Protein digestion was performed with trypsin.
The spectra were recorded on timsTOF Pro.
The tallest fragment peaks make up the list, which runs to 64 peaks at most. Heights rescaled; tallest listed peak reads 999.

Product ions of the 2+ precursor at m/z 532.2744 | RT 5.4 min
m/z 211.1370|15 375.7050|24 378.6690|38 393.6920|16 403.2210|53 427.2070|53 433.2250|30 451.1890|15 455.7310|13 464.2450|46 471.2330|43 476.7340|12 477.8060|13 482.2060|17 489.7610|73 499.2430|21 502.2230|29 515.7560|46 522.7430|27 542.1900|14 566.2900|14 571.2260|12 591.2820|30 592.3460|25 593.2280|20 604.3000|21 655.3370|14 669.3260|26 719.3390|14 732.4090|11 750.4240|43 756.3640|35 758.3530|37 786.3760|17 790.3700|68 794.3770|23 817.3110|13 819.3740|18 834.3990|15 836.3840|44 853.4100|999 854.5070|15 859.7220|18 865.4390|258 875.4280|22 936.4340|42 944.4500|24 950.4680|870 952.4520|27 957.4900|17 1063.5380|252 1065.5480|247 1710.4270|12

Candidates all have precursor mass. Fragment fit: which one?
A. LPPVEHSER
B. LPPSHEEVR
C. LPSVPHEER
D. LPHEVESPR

The answer is B, LPPSHEEVR. Matched b and y ion counts: 4 for A, 6 for B, 3 for C and 3 for D.

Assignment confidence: 99%
Ion assignments:
mz,ion
403.2210,y3
427.2070,y7^2+
451.1890,internal PSHE
669.3260,y5
756.3640,y6
790.3700,b7
836.3840,y7-NH3
853.4100,y7
950.4680,y8